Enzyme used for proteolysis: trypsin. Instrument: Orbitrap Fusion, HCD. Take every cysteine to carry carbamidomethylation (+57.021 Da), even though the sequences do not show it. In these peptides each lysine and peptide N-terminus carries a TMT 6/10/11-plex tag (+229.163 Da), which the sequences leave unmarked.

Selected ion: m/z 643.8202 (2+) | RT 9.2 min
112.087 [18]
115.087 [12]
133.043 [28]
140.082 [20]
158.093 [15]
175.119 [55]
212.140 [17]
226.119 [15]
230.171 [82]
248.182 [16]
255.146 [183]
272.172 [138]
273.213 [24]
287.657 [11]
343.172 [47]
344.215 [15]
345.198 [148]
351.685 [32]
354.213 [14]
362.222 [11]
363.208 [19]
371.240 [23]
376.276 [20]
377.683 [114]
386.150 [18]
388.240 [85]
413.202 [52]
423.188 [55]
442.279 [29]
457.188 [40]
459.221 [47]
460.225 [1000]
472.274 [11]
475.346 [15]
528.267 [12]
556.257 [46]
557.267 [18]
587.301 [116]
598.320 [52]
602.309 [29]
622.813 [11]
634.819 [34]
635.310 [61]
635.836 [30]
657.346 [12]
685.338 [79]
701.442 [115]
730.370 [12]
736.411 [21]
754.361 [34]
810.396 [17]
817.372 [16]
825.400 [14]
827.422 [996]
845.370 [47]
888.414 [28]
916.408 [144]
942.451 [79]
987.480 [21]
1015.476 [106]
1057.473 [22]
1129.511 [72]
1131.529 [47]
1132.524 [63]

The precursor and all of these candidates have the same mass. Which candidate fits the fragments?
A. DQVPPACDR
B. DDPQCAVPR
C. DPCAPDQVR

B, namely DDPQCAVPR.

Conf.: 99%
Annotation:
112.087 → R-NH3 immonium
133.043 → C(cam) immonium
158.093 → y1-NH3
175.119 → y1
226.119 → internal PQ
230.171 → cleaved tag
255.146 → y2-NH3
272.172 → y2
345.198 → b1
354.213 → y3-NH3
371.240 → y3
386.150 → internal PQC
442.279 → y4
457.188 → internal PQCA
460.225 → b2
556.257 → internal PQCAV
602.309 → y5
634.819 → prec-H2O++
635.310 → prec-NH3++
657.346 → a4
685.338 → b4
730.370 → y6
810.396 → y7-NH3
817.372 → a5
827.422 → y7
845.370 → b5
888.414 → a6
916.408 → b6
942.451 → y8
987.480 → a7
1015.476 → b7